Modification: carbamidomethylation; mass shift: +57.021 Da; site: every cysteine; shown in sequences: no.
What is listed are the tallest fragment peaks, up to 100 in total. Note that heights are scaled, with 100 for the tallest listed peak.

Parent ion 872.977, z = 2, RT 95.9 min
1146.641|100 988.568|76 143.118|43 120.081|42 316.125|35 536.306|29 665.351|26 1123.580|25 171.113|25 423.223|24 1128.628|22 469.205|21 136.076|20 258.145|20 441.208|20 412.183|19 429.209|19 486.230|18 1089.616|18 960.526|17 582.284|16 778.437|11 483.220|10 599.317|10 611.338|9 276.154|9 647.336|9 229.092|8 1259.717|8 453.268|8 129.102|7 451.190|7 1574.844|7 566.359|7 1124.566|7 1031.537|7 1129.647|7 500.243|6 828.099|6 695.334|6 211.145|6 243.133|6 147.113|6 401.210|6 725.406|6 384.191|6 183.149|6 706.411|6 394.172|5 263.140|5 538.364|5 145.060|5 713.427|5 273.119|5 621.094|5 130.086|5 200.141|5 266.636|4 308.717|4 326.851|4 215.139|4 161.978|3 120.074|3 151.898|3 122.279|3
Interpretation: AVSGGNIGTPLIELFEK (confidence 99%)
Chemical formula: C79H129N19O25 | Theoretical neutral mass: 1743.9407 Da | Matched intensity: 72% | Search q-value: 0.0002 | Protein: UDP-N-acetylmuramoylalanine--D-glutamate ligase (murD, O25236) | Position in protein: 122-138 | Taxon: Helicobacter pylori | Residues whose order the peaks leave open: A1-V2, G4-N6, P10-L11
Ions assigned:
| m/z | ion |
|---|---|
| 147.113 | y1 |
| 276.154 | y2 |
| 423.223 | y3 |
| 536.306 | y4 |
| 665.351 | y5 |
| 778.437 | y6 |
| 988.568 | y8 |
| 1089.616 | y9 |
| 1146.641 | y10 |
| 1259.717 | y11 |
| 1574.844 | y15 |
| 171.113 | b2 |
| 258.145 | b3 |
| 486.230 | b6 |
| 599.317 | b7 |
| 129.102 | y1-18 |
| 130.086 | y1-17 |
| 647.336 | y5-18 |
| 1128.628 | y10-18 |
| 469.205 | b6-17 |
| 582.284 | b7-17 |
| 143.118 | a2 |
| 145.060 | int(SG) |
| 183.149 | int(PL-28) |
| 211.145 | int(PL) |
| 215.139 | int(IE-28) |
| 229.092 | int(GGN) |
| 243.133 | int(IE) |
| 316.125 | int(SGGN) |
| 453.268 | int(PLIE) |
| 566.359 | int(PLIEL) |
| 713.427 | int(PLIELF) |
| 120.081 | imm F |
| 1129.647 | y10-18 iso1 |

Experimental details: The study profiles the whole proteomes of 7 Helicobacter pylori strains by LC-MS/MS. It searches the data against a non-redundant tryptic peptide database built from 52 sequenced H. pylori genomes, so that strains without a sequenced genome can also be analysed. Strains are clustered by proteome profile and compared with genome-based clustering, and phosphorylation sites are identified. Recorded for this sample: organism: Helicobacter pylori. The digesting enzyme was trypsin.